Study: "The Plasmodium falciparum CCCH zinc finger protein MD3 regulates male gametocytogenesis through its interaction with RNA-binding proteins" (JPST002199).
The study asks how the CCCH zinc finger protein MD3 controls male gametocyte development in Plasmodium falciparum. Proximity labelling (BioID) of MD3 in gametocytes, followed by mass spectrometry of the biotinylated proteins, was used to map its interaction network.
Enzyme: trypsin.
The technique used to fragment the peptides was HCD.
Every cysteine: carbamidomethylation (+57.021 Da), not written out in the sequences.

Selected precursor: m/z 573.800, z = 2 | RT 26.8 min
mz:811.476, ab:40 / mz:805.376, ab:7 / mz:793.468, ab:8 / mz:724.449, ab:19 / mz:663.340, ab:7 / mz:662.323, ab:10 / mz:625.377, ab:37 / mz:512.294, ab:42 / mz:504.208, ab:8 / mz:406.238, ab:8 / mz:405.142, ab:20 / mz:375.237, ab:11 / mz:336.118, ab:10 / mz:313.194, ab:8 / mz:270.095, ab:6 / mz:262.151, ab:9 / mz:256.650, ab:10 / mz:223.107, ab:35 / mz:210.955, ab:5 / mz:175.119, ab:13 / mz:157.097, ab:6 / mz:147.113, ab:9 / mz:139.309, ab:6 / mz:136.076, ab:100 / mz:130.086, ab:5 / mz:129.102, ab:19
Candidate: DGYSVIHLSR (prob. 99%)
Mods: none
Monoisotopic mass: 1145.5829 Da
Matched intensity: 73%
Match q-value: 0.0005
Order not shown by the fragments: D1-Y3
Explained peaks: 136.076 imm Y, 175.119 y1, 262.151 y2, 313.194 y5++, 336.118 b3, 375.237 y3, 405.142 b4-H2O, 406.238 y7++, 504.208 b5-H2O, 512.294 y4, 625.377 y5, 724.449 y6, 793.468 y7-H2O, 811.476 y7